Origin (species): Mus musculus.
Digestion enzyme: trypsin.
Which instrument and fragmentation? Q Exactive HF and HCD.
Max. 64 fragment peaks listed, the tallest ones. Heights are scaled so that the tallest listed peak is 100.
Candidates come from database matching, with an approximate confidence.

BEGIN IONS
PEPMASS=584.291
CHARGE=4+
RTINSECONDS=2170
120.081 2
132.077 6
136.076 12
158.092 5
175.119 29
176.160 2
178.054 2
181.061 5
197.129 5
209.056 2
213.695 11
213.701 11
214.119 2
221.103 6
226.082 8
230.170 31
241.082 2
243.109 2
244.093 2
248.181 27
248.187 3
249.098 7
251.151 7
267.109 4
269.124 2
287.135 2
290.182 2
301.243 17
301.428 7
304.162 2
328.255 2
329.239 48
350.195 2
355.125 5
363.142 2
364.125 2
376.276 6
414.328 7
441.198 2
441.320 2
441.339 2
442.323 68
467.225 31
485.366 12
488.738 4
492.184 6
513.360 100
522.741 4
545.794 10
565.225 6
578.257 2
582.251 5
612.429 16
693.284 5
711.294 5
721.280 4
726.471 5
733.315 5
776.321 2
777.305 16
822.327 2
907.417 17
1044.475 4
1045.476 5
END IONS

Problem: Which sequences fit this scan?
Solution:
- [+229.1629]-VLAVNQENEHLM[+15.9949]EDYER: very likely

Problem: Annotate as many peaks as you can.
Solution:
- 136.076: Imm-Y
- 158.092: y1-NH3
- 175.119: y1
- 214.119: int VN
- 226.082: int EN-H2O
- 230.170: intact tag
- 243.109: int NQ
- 244.093: int EN
- 249.098: int EH-H2O
- 251.151: int HL
- 267.109: int EH
- 287.135: y2-NH3
- 301.243: a1
- 304.162: y2
- 329.239: b1
- 414.328: a2
- 442.323: b2
- 467.225: y3
- 485.366: a3
- 513.360: b3
- 565.225: y4-NH3
- 582.251: y4
- 612.429: b4
- 693.284: y5-H2O
- 711.294: y5
- 726.471: b5
- 907.417: y7-CH4SO
- 1044.475: y8-CH4SO
- 1045.476: y8-CH4SO iso1

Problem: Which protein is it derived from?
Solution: Alpha-actinin-4 (Actn4, P57780), residues 285 to 301.

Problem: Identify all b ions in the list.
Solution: b1, b2, b3, b4 and b5.